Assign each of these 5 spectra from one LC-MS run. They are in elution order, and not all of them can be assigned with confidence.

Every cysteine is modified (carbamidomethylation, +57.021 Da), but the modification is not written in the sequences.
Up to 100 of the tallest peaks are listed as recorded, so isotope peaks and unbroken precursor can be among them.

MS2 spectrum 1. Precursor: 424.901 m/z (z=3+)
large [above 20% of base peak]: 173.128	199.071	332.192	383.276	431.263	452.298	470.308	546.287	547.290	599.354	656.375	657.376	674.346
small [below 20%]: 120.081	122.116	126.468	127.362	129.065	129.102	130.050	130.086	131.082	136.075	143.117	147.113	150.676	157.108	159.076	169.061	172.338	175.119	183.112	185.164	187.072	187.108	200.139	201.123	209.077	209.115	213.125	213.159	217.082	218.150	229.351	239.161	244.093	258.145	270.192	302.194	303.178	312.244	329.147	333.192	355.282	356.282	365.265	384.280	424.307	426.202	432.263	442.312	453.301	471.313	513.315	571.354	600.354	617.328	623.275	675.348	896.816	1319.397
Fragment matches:
546.287 y(5)
383.276 b(3)
656.375 b(6)
452.298 b(4)-H2O
431.263 y(4)
674.346 y(7)
470.308 b(4)
599.354 b(5)
547.290 y(5) 13C
332.192 y(3)
199.071 int. SE-H2O
657.376 b(6) 13C
270.192 b(2)
129.102 y(1)-H2O
384.280 b(3) 13C
675.348 y(7) 13C
147.113 y(1)
600.354 b(5) 13C
355.282 a(3)
218.150 y(2)
471.313 b(4) 13C
453.301 b(4)-H2O 13C
571.354 a(5)
617.328 y(6)
129.065 int. GA
201.123 y(2)-NH3
217.082 int. SE
432.263 y(4) 13C
187.072 int. EG
130.086 y(1)-NH3
159.076 int. EG-CO
329.147 int. DVN
442.312 a(4)
356.282 a(3) 13C
244.093 int. GAD
365.265 b(3)-H2O
333.192 y(3) 13C
200.139 y(2)-H2O
169.061 int. EG-H2O
Call: RLLSEGADVNAK
Probability: 99%
Calculated monoisotopic mass: 1271.6834 Da | Protein: Mitochondrial disaggregase (CLPB, Q9H078) | Measured neutral mass: 1271.681 Da | Order not shown by the fragments: R1-L2

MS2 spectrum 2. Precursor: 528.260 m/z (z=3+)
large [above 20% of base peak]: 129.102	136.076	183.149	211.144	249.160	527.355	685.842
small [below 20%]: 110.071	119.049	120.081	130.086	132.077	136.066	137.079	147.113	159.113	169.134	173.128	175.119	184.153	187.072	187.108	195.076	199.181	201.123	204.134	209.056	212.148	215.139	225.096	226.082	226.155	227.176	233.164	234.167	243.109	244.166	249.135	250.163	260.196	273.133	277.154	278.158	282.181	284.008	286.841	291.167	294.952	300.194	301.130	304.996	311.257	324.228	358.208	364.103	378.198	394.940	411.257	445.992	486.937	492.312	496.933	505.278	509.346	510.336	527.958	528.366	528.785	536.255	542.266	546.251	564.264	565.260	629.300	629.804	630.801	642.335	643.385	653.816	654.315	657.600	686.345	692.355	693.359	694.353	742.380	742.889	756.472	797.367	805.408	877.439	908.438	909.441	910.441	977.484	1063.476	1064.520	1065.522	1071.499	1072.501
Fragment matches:
136.076 Y immonium
249.160 a(2)
129.102 y(1)-H2O
1064.520 y(9)
277.154 b(2)
244.166 y(2)
250.163 a(2) 13C
120.081 F immonium
147.113 y(1)
653.816 y(11)++
358.208 y(3)
805.408 y(6)
137.079 Y immonium 13C
110.071 H immonium
977.484 y(8)
505.278 y(4)
642.335 y(5)
226.155 y(2)-H2O
654.315 y(11)++ 13C
130.086 y(1)-NH3
1065.522 y(9) 13C
278.158 b(2) 13C
Call: YLNQSTAYHFNPK
Probability: 99%
Calculated monoisotopic mass: 1581.7576 Da | Protein: Clustered mitochondria protein homolog (CLUH, O75153) | Measured neutral mass: 1581.758 Da | Order not shown by the fragments: Y1-L2, N3-Q4, T6-A7

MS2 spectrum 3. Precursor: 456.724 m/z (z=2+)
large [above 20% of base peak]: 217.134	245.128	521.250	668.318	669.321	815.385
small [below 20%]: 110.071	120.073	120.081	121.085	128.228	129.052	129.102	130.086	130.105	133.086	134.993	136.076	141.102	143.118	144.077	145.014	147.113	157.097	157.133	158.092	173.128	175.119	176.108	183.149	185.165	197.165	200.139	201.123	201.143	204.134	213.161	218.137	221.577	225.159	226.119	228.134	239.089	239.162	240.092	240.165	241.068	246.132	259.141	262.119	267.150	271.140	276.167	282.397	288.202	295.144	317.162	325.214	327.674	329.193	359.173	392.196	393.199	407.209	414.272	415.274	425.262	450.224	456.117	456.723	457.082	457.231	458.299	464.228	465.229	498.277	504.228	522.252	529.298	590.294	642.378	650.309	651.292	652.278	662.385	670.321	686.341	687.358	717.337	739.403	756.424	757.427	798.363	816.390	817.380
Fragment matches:
668.318 y(6)
217.134 a(2)
245.128 b(2)
521.250 y(5)
669.321 y(6) 13C
815.385 y(7)
816.390 y(7) 13C
218.137 a(2) 13C
120.081 F immonium
522.252 y(5) 13C
670.321 y(6) 13C2
464.228 y(4)
246.132 b(2) 13C
175.119 y(1)
392.196 b(3)
651.292 y(6)-NH3
456.723 parent++
267.150 int. FF-CO
650.309 y(6)-H2O
465.229 y(4) 13C
407.209 y(3)
798.363 y(7)-NH3
295.144 int. FF
259.141 y(2)-NH3
393.199 b(3) 13C
262.119 int. FGG
158.092 y(1)-NH3
121.085 F immonium 13C
276.167 y(2)
504.228 y(5)-NH3
Call: PFFGGMTR
Probability: 99%
Calculated monoisotopic mass: 911.4324 Da | Protein: HCLS1-associated protein X-1 (HAX1, O00165) | Measured neutral mass: 911.433 Da | Order not shown by the fragments: none

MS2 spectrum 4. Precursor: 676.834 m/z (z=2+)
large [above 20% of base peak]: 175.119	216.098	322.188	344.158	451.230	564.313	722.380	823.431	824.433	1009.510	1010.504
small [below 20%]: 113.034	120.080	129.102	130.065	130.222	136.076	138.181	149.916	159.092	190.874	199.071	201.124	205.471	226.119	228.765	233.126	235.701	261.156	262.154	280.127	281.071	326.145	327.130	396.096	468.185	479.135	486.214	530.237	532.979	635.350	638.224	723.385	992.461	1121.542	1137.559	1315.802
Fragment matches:
823.431 y(7)
1009.510 y(8)
824.433 y(7) 13C
722.380 y(6)
216.098 b(2)
451.230 y(3)
344.158 b(3)
322.188 y(2)
564.313 y(4)
175.119 y(1)
723.385 y(6) 13C
530.237 b(4)
327.130 b(3)-NH3
1137.559 y(9)
635.350 y(5)
326.145 b(3)-H2O
199.071 b(2)-NH3
120.080 F immonium
159.092 W immonium
Call: TNQWTSALEFR
Probability: 99%
Calculated monoisotopic mass: 1351.6521 Da | Protein: Mitochondrial disaggregase (CLPB, Q9H078) | Measured neutral mass: 1351.653 Da | Order not shown by the fragments: T1-N2

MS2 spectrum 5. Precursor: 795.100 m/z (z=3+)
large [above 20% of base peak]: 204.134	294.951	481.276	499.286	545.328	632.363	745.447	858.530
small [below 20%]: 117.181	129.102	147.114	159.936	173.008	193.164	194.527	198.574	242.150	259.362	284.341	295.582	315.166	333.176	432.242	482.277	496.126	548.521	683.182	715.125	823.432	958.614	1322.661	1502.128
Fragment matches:
632.363 y(6)
499.286 b(5)
481.276 b(5)-H2O
745.447 y(7)
858.530 y(8)
545.328 y(5)
204.134 y(2)
315.166 y(3)-H2O
432.242 y(4)
482.277 b(5)-H2O 13C
333.176 y(3)
823.432 b(9)-H2O
242.150 b(2)
129.102 y(1)-H2O
147.114 y(1)
Call: IQASVPASSPVMEQ[Deamidated]VLLSLVEGK
Probability: 50%
Close rivals: IQASVPASSPVMEQVLLSLVEGK selected as M+1 40%
Protein: NCK-interacting protein with SH3 domain (NCKIPSD, Q9NZQ3) | Measured neutral mass: 2382.278 Da

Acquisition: The biological material was derived from Homo sapiens. Ions fragmented via HCD.